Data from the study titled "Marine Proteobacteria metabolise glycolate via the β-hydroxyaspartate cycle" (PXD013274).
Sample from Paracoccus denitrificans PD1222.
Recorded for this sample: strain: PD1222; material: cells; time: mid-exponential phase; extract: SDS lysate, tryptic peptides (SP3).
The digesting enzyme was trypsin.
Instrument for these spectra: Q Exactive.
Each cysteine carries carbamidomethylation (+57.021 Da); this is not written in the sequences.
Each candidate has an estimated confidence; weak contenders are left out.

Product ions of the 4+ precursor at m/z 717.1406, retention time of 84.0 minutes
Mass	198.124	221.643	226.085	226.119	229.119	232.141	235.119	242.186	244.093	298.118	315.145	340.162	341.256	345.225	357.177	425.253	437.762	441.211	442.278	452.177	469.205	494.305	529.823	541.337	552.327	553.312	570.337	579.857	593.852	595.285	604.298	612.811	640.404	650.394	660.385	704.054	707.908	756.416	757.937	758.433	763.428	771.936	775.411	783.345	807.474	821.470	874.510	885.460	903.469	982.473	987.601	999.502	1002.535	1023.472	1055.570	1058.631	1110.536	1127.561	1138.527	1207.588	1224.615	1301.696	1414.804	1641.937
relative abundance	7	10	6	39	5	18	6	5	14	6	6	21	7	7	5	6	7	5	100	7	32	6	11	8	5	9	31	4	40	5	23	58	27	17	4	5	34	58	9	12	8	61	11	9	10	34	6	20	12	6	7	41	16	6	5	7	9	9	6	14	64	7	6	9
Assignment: KLVEAVPHLAQIDQVPQNEWQPLGR (prob. 99%)
Chemical formula: C129H205N37O37
Monoisotopic mass: 2864.5297 Da
Error: +1.2 ppm
Bonds covered: 20 of 24
Measured neutral mass: 2864.533 Da
Stretches of unproven order: K1-L2, E4-A5, P7-H8, G24-R25
Assigned peaks: [(198.124, "int. PQ-CO"), (221.643, "y4(2+)"), (226.119, "int. PQ"), (229.119, "int. VE"), (232.141, "y2"), (235.119, "int. PH"), (242.186, "b2"), (244.093, "int. DQ"), (315.145, "int. WQ"), (340.162, "int. PQN"), (341.256, "b3"), (345.225, "y3"), (357.177, "int. QID"), (425.253, "y4-NH3"), (437.762, "b8(2+)"), (442.278, "y4"), (469.205, "int. PQNE"), (494.305, "b9(2+)"), (529.823, "b10(2+)"), (541.337, "b5"), (553.312, "y5-NH3"), (570.337, "y5"), (593.852, "b11(2+)"), (604.298, "y10-NH3(2+)"), (612.811, "y10(2+)"), (640.404, "b6"), (650.394, "b12(2+)"), (660.385, "int. PHLAQI"), (704.054, "b19(3+)"), (707.908, "b13(2+)"), (756.416, "y6"), (763.428, "b14-NH3(2+)"), (771.936, "b14(2+)"), (783.345, "int. PQNEWQ"), (821.470, "b15(2+)"), (874.510, "b8"), (885.460, "y7"), (982.473, "y8-NH3"), (987.601, "b9"), (999.502, "y8"), (1055.570, "b19(2+)"), (1058.631, "b10"), (1110.536, "y9-NH3"), (1127.561, "y9"), (1207.588, "y10-NH3"), (1224.615, "y10"), (1414.804, "b13"), (1641.937, "b15")]